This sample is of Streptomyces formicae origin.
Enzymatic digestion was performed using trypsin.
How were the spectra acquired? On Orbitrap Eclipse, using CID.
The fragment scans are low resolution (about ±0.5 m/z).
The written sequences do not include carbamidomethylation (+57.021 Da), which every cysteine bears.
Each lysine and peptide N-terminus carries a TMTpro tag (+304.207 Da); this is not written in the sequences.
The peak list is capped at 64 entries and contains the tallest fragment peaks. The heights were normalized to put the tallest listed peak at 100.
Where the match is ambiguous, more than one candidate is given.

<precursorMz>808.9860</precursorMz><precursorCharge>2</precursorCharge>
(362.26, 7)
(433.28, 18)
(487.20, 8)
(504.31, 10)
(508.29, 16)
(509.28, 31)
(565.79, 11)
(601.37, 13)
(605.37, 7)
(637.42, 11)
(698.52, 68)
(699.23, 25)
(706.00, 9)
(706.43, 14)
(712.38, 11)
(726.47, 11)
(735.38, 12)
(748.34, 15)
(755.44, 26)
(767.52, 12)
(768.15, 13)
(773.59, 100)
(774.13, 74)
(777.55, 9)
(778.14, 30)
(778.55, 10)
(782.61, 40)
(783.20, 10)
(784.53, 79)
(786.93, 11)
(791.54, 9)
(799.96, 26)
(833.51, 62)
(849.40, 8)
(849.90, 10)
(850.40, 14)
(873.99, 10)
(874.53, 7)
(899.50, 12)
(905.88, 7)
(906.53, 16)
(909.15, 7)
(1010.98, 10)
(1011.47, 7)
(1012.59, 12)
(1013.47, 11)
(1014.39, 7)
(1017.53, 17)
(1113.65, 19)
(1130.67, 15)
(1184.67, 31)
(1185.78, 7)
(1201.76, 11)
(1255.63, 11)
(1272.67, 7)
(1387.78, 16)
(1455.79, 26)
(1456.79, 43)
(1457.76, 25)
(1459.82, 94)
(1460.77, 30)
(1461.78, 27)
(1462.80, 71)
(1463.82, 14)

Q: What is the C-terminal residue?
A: R = arginine.

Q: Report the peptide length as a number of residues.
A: 14 residues in total.

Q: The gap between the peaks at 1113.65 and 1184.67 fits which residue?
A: The spacing comes out at 71.02. That corresponds to alanine (A), residue mass 71.04.

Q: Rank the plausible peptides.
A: GAATLDLALAALGR
How sure: confident

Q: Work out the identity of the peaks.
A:
| m/z | ion |
|---|---|
| 362.26 | b1 |
| 433.28 | b2 |
| 487.20 | y5 |
| 504.31 | b3 |
| 605.37 | b4 |
| 767.52 | y8-NH3 |
| 784.53 | y8 |
| 799.96 | parent-H2O²⁺ |
| 833.51 | b6 |
| 899.50 | y9 |
| 1012.59 | y10 |
| 1017.53 | b8 |
| 1113.65 | y11 |
| 1130.67 | b9 |
| 1184.67 | y12 |
| 1185.78 | y12 M+1 |
| 1201.76 | b10 |
| 1255.63 | y13 |
| 1272.67 | b11 |

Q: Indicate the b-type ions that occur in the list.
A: b1, b2, b3, b4, b6, b8, b9, b10 and b11.

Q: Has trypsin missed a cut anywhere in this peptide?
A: Zero missed sites.